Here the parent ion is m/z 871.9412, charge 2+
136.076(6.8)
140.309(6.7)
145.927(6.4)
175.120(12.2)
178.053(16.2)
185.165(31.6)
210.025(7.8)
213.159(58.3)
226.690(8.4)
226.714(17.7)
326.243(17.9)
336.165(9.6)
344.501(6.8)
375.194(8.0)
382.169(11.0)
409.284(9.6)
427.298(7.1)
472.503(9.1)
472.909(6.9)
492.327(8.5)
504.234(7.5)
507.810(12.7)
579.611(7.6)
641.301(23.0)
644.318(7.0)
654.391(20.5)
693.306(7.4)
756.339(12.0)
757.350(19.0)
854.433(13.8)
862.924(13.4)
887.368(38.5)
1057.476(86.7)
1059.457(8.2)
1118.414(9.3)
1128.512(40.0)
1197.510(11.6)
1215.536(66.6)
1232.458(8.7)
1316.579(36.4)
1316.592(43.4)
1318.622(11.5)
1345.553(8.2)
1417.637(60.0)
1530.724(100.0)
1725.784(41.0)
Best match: IVLTTSAGIMDHEEAR [99%]
Modifications: none; Elemental formula: C73H123N21O26S; Precursor mass error: +0.6 ppm; Cleavages seen: 12 of 15; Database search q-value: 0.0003; Protein: Small ribosomal subunit protein uS8 (RPS15A, P62244); Termini: one end was not made by the enzyme
Fragment assignments:
  175.12 y1
  375.19 y3
  504.23 y4
  641.30 y5
  756.34 y6
  887.37 y7
  1057.48 y9
  1128.51 y10
  1215.54 y11
  1316.59 y12
  1417.64 y13
  1530.72 y14
  213.16 b2
  326.24 b3
  427.30 b4
  757.35 y14-NH3²⁺
  409.28 b4-H2O
  185.17 a2
  862.92 precursor-H2O²⁺

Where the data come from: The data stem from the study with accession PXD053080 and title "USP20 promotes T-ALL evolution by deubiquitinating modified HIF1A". The biological source of the sample is Homo sapiens. Sample details: material: cell lysate immunoprecipitate; genotype: USP20-Flag overexpression; treatment: anti-Flag (USP20-Flag) pull-down. The proteins had been digested by trypsin. Instrument of acquisition: Orbitrap Exploris 480. Peaks come from MaxQuant's processed lists, in which most multiply charged fragments are given as 1+.